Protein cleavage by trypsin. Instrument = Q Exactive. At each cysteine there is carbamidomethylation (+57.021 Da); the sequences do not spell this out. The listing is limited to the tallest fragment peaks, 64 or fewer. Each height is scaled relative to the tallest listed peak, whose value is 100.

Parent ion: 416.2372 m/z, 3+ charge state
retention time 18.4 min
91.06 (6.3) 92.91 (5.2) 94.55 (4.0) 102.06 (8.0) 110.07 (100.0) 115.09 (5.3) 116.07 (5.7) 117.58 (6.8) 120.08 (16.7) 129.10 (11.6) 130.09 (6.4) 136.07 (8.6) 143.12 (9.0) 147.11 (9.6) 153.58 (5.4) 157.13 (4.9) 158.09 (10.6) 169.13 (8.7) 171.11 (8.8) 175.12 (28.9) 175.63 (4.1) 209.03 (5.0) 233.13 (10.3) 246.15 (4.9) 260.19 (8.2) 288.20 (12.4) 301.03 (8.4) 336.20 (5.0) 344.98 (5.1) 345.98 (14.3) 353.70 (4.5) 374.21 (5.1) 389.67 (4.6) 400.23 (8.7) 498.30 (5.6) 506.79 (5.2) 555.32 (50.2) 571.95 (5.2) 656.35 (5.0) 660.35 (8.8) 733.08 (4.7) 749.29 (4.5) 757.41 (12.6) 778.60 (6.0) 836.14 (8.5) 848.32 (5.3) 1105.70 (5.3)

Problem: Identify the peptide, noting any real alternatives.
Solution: HPVRPGSEVLR
Estimated probability: 0.99
Also possible: none in contention

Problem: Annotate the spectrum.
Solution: H immonium = 110.07; y10 2+ = 555.32; y1 = 175.12; y7 = 757.41; y2 = 288.20; y1-NH3 = 158.09; E immonium = 102.06; y4-H2O = 498.30; y9 2+ = 506.79

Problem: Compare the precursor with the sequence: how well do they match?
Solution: The m/z calculates to 416.2387, so the error is -3.5 ppm.